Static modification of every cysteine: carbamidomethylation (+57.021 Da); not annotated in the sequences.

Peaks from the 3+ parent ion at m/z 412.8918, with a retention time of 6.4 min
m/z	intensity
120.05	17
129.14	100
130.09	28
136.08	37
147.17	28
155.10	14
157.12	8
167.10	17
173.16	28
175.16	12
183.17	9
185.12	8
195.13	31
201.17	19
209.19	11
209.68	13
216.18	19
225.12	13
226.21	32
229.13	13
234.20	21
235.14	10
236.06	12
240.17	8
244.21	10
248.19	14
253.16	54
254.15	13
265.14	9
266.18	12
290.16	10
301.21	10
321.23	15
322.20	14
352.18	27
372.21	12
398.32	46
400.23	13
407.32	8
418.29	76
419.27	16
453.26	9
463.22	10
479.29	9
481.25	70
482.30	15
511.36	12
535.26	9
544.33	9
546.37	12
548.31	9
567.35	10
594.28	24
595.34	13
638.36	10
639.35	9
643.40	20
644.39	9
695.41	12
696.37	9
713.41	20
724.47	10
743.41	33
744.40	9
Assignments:
  147.17 y(1) +K
  234.20 y(2) +S
  321.23 y(3) +S
  418.29 y(4) +P
  546.37 y(5) +K
  643.40 y(6) +P
  253.16 b(2) +DH
  352.18 b(3) +V
  481.25 b(4) +E
  594.28 b(5) +I
  129.14 y(1)-H2O
  216.18 y(2)-H2O
  400.23 y(4)-H2O
  463.22 b(4)-H2O
  225.12 a(2)
  419.27 y(4) iso1
  482.30 b(4) iso1
  595.34 b(5) iso1
  644.39 y(6) iso1
Peptide: DHVEIPKPSSK, probability 0.99
Modified residues: none | Elemental formula: C54H89N15O18 | Calculated mass: 1235.6510 Da | Precursor mass error: +2.1 ppm | Intensity explained: 46% | Cleavages seen: 9 of 10 | Protein match: Small ribosomal subunit protein eS27 (rps27e, A9A5Z8) | Precursor neutral mass: 1235.654 Da | Residues the ladder does not order: D1-H2

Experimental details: The biological material was derived from Nitrosopumilus maritimus SCM1. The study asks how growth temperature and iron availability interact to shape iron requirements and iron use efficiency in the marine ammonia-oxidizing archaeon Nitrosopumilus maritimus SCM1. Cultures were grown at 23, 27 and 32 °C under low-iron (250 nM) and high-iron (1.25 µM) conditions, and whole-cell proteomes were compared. Sample conditions: strain: SCM1; material: whole cells; medium: trace metal clean medium with 1 mM ammonia. Cleaved with trypsin. These spectra were measured on Orbitrap Fusion. MS2 resolution: low (0.5 m/z tolerance).